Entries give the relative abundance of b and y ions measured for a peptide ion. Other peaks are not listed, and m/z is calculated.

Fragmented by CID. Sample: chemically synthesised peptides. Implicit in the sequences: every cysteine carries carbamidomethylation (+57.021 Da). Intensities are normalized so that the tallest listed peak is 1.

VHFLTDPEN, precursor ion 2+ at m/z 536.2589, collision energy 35
713.36,1.00 [b6]
939.46,0.61 [b8]
359.16,0.57 [y3]
470.23,0.34 [b8^2]
598.33,0.27 [b5]
474.18,0.23 [y4]
497.29,0.22 [b4]
486.72,0.09 [y8^2]
575.23,0.09 [y5]
237.13,0.05 [b2]
384.20,0.04 [b3]
405.71,0.04 [b7^2]
688.31,0.04 [y6]
835.38,0.04 [y7]
810.41,0.03 [b7]
249.15,0.02 [b4^2]
262.10,0.02 [y2]

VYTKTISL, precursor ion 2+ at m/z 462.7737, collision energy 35
662.41,1.00 [y6]
263.14,0.34 [b2]
331.71,0.13 [y6^2]
246.64,0.07 [b4^2]
706.41,0.07 [b6]
219.13,0.06 [y2]
561.36,0.06 [y5]
793.45,0.06 [b7]
825.47,0.06 [y7]
332.22,0.04 [y3]
364.19,0.04 [b3]
397.23,0.02 [b7^2]
413.24,0.01 [y7^2]
433.27,0.01 [y4]

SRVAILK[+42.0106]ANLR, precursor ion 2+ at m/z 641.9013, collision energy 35
1039.66,1.00 [y9]
756.47,0.89 [y6]
940.59,0.77 [y8]
869.56,0.50 [y7]
810.52,0.41 [b7]
995.60,0.35 [b9]
1108.68,0.34 [b10]
473.28,0.29 [y4]
527.33,0.27 [b5]
881.56,0.26 [b8]
244.14,0.23 [b2]
520.33,0.20 [y9^2]
598.39,0.14 [y10^2]
554.85,0.13 [b10^2]
414.25,0.10 [b4]
402.25,0.09 [y3]
405.76,0.08 [b7^2]
343.21,0.07 [b3]
441.28,0.06 [b8^2]
288.20,0.05 [y2]
498.30,0.04 [b9^2]
378.74,0.03 [y6^2]
320.71,0.01 [b6^2]
322.20,0.01 [y5^2]

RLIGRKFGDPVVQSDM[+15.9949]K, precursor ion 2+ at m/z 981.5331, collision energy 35
1043.61,1.00 [b9]
834.96,0.98 [b15^2]
919.46,0.88 [y8]
908.48,0.11 [b16^2]
522.31,0.04 [b9^2]
928.58,0.04 [b8]
871.56,0.02 [b7]

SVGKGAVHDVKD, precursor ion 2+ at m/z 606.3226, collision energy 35
539.80,1.00 [b11^2]
950.51,0.80 [b10]
851.44,0.75 [b9]
476.24,0.56 [y4]
361.21,0.47 [y3]
513.27,0.42 [y10^2]
840.42,0.41 [y8]
426.22,0.31 [b9^2]
736.41,0.30 [b8]
262.14,0.18 [y2]
599.35,0.15 [b7]
1025.54,0.13 [y10]
484.76,0.08 [y9^2]
500.28,0.07 [b6]
187.11,0.06 [b2]
783.40,0.06 [y7]
562.81,0.05 [y11^2]
356.68,0.03 [y6^2]
372.22,0.03 [b4]
429.25,0.03 [b5]
420.71,0.02 [y8^2]
613.29,0.02 [y5]
968.52,0.02 [y9]
368.71,0.01 [b8^2]
392.20,0.01 [y7^2]

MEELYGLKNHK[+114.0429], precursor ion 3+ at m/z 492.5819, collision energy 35
608.29,1.00 [b10^2]
672.85,0.49 [y10^2]
261.16,0.12 [y1]
543.81,0.08 [y8^2]
390.13,0.02 [b3]
405.73,0.02 [y6^2]
482.74,0.02 [b8^2]
512.26,0.01 [y3]
640.35,0.01 [y4]
810.46,0.01 [y6]

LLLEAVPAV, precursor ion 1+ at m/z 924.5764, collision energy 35
639.41,1.00 [b6]
540.34,0.09 [b5]
807.50,0.07 [b8]
385.24,0.02 [y4]
469.30,0.02 [b4]
736.46,0.02 [b7]

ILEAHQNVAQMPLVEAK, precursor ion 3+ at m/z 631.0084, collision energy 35
656.40,1.00 [y6]
618.31,0.69 [b11^2]
832.92,0.60 [y15^2]
915.50,0.55 [y8]
552.79,0.44 [b10^2]
787.44,0.40 [y7]
453.25,0.28 [b8^2]
986.53,0.25 [y9]
488.76,0.23 [b9^2]
905.48,0.16 [b8]
328.70,0.15 [y6^2]
976.52,0.14 [b9]
458.25,0.13 [y8^2]
493.77,0.11 [y9^2]
837.44,0.09 [b15^2]
889.47,0.09 [y16^2]
403.71,0.08 [b7^2]
394.22,0.07 [y7^2]
772.92,0.07 [b14^2]
806.42,0.06 [b7]
1104.58,0.06 [b10]
227.18,0.05 [b2]
768.40,0.05 [y14^2]
1235.62,0.05 [b11]
347.19,0.04 [y3]
218.15,0.03 [y2]
446.26,0.03 [y4]
559.34,0.03 [y5]
732.89,0.03 [y13^2]
600.33,0.02 [y11^2]
664.36,0.02 [y12^2]
666.84,0.02 [b12^2]
723.38,0.02 [b13^2]
356.22,0.01 [b3]
564.31,0.01 [b5]
692.37,0.01 [b6]
872.96,0.01 [b16^2]

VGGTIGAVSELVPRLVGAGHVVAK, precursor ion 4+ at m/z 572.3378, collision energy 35
602.37,1.00 [y12^2]
620.37,0.99 [y19^3]
710.75,0.80 [y22^3]
816.48,0.74 [y16^2]
729.76,0.71 [y23^3]
708.45,0.58 [y14^2]
651.90,0.53 [y13^2]
544.66,0.37 [y16^3]
553.84,0.35 [y11^2]
772.97,0.32 [y15^2]
658.06,0.26 [y20^3]
930.05,0.25 [y19^2]
553.35,0.18 [y5]
556.31,0.16 [b7]
515.65,0.15 [y15^3]
738.43,0.15 [y8]
866.02,0.15 [y17^2]
691.74,0.14 [y21^3]
428.25,0.12 [b5]
601.36,0.11 [y18^3]
681.40,0.11 [y7]
725.42,0.10 [b15^2]
472.63,0.09 [y14^3]
690.40,0.09 [b22^3]
434.94,0.08 [y13^3]
655.38,0.07 [b8]
867.50,0.07 [b19^2]
984.54,0.07 [b11]
315.17,0.06 [b4]
610.37,0.06 [y6]
901.54,0.06 [y18^2]
871.45,0.05 [b10]
401.92,0.04 [y12^3]
485.27,0.04 [b6]
577.68,0.04 [y17^3]
714.08,0.04 [b23^3]
341.21,0.03 [y7^2]
369.72,0.03 [y8^2]
624.35,0.03 [b20^3]
774.96,0.03 [b16^2]
985.56,0.03 [b21^2]
986.59,0.03 [y20^2]
214.12,0.02 [b3]
227.81,0.02 [y7^3]
416.29,0.02 [y4]
419.25,0.02 [y9^2]
475.79,0.02 [y10^2]
657.38,0.02 [b21^3]
668.88,0.02 [b14^2]
742.41,0.02 [b9]
837.49,0.02 [y9]
185.12,0.01 [y5^3]
218.15,0.01 [y2]
305.69,0.01 [y6^2]
317.22,0.01 [y3]
803.47,0.01 [b17^2]

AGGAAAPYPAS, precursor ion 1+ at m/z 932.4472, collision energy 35
534.26,1.00 [y5]
659.31,0.78 [b8]
827.40,0.70 [b10]
605.29,0.21 [y6]
274.14,0.11 [y3]
399.20,0.08 [b6]
676.33,0.06 [y7]
756.37,0.06 [b9]
804.39,0.04 [y9]
437.20,0.03 [y4]
496.25,0.03 [b7]
328.16,0.02 [b5]
861.41,0.02 [y10]
747.37,0.01 [y8]

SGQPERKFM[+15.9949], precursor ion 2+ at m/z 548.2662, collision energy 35
823.41,1.00 [y6]
412.21,0.51 [y6^2]
465.74,0.39 [b8^2]
783.41,0.23 [b7]
597.32,0.16 [y4]
930.48,0.15 [b8]
313.12,0.10 [y2]
504.75,0.10 [y8^2]
273.12,0.08 [b3]
499.21,0.08 [b5]
441.22,0.05 [y3]
655.32,0.05 [b6]
726.36,0.05 [y5]
166.05,0.03 [y1]
476.24,0.03 [y7^2]

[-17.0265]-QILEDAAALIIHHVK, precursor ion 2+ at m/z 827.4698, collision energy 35
795.39,1.00 [b8]
724.35,0.72 [b7]
633.38,0.71 [y5]
746.47,0.71 [y6]
930.59,0.68 [y8]
653.31,0.58 [b6]
859.55,0.58 [y7]
520.30,0.50 [y4]
754.42,0.47 [b14^2]
1001.63,0.47 [y9]
582.28,0.39 [b5]
536.83,0.38 [y10^2]
908.47,0.34 [b9]
704.88,0.28 [b13^2]
383.24,0.24 [y3]
1021.56,0.22 [b10]
1271.70,0.21 [b12]
594.35,0.18 [y11^2]
715.41,0.18 [y13^2]
1072.66,0.17 [y10]
1187.69,0.16 [y11]
658.87,0.15 [y12^2]
338.21,0.13 [b3]
1408.76,0.13 [b13]
467.25,0.08 [b4]
1507.83,0.07 [b14]
501.32,0.05 [y9^2]
636.35,0.05 [b12^2]
1316.73,0.05 [y12]
430.28,0.04 [y7^2]
246.18,0.03 [y2]
771.95,0.03 [y14^2]
1134.64,0.03 [b11]
465.80,0.02 [y8^2]

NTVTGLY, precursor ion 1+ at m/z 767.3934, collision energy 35
586.32,1.00 [b6]
453.23,0.26 [y4]
416.21,0.11 [b4]
552.30,0.10 [y5]
473.24,0.07 [b5]
315.17,0.05 [b3]
295.17,0.02 [y2]
653.35,0.02 [y6]

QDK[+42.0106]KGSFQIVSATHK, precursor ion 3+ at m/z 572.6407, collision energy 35
642.36,1.00 [y6]
543.29,0.90 [y5]
755.44,0.54 [y7]
736.91,0.31 [y13^2]
537.78,0.29 [b9^2]
651.86,0.27 [y12^2]
785.40,0.27 [b14^2]
515.79,0.21 [y9^2]
456.26,0.16 [y4]
794.43,0.14 [y14^2]
321.68,0.13 [y6^2]
417.21,0.12 [b7^2]
481.24,0.12 [b8^2]
686.35,0.09 [b6]
883.50,0.09 [y8]
385.22,0.08 [y3]
587.81,0.08 [y11^2]
378.22,0.07 [y7^2]
414.20,0.07 [b3]
442.25,0.07 [y8^2]
542.29,0.06 [b4]
630.83,0.06 [b11^2]
272.15,0.05 [y5^2]
284.17,0.05 [y2]
587.32,0.05 [b10^2]
599.31,0.04 [b5]
833.42,0.04 [b7]
244.09,0.03 [b2]
559.30,0.03 [y10^2]
716.88,0.03 [b13^2]
961.47,0.03 [b8]
300.16,0.02 [b5^2]
1074.56,0.02 [b9]
666.35,0.01 [b12^2]